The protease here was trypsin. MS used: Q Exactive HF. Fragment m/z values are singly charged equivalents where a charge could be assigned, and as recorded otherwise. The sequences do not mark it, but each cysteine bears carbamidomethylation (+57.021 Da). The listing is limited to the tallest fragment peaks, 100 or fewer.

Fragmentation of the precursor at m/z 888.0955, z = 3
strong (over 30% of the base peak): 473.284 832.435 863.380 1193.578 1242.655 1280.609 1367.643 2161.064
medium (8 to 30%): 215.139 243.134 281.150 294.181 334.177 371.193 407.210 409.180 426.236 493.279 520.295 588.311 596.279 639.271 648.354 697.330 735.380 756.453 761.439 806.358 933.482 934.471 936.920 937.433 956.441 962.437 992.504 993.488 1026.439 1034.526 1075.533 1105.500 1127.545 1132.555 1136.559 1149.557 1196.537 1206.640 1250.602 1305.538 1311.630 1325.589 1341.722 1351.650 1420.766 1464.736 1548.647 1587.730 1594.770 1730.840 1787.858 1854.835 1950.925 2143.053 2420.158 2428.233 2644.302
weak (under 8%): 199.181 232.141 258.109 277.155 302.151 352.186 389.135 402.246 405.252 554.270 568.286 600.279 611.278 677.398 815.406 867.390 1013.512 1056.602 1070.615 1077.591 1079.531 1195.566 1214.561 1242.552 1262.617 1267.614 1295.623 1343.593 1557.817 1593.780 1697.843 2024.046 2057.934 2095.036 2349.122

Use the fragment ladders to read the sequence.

Converting the precursor at m/z 888.0955 (3+) to neutral mass gives 2661.265 Da.

Reading from the C-terminal end, the y series starts at water plus a proton (19.018):
y2 232.141: +213.123 = a mass that would fit G + R, or N + V
y4 402.246: +170.105 = a mass that would fit A + V, or G + L/I
y5 473.284: +71.038 = A
y6 588.311: +115.027 = D
y7 735.380: +147.069 = F
y8 832.435: +97.055 = P
y9 933.482: +101.047 = T
y10 1034.526: +101.044 = T
y11 1149.557: +115.031 = D
y12 1250.602: +101.045 = T
y13 1351.650: +101.048 = T
y14 1464.736: +113.086 = L/I
y15 1593.780: +129.044 = E
y16 1730.840: +137.060 = H
y17 1787.858: +57.018 = G
y18 1950.925: +163.067 = Y
y20 2161.064: +210.139 = a mass that would fit L/I + P
y22 2349.122: +188.058 = a mass that would fit G + M
y23 2420.158: +71.036 = A
MH+ minus the last y ion: 242.11 = a mass that would fit E + L/I, or N + Q

Starting from a proton (1.007), the b series reads from the N-terminus:
b2 243.134: +242.127 = a mass that would fit E + L/I, or K + N
b ion 371.193: +128.059 = a mass that would fit Q, or A + G

Across the two ladders, b 371.193 to the complement of y 2349.122: 57.04 = G
Across the two ladders, b 371.193 to the complement of y 2161.064: 131.02 = M

Result: [gap 242.127]AGM[gap 210.139]YGHELTTDTTPFDA[gap 170.105][gap 213.123], incomplete where a mass is shown. L is written for L/I.

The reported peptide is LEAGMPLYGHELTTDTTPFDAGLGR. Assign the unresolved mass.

LE weighs 242.127, for the gap of 242.127.
PL weighs 210.137, for the gap of 210.139.
GL weighs 170.106, for the gap of 170.105.
GR weighs 213.123, for the gap of 213.123.
The whole peptide comes to 2661.274 Da, against 2661.265 measured.

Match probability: 99%
Annotated peaks:
215.14,a2
232.14,y2
243.13,b2
258.11,internal-EAG
334.18,internal-LYG
371.19,b4
402.25,y4
473.28,y5
568.29,internal-PLYGH
588.31,y6
697.33,internal-PLYGHE
735.38,y7
815.41,y8-NH3
832.44,y8
933.48,y9
1034.53,y10
1149.56,y11
1250.60,y12
1351.65,y13
1464.74,y14
1593.78,y15
1594.77,y15 iso1
1730.84,y16
1787.86,y17
1950.93,y18
2143.05,y20-H2O
2161.06,y20
2349.12,y22
2420.16,y23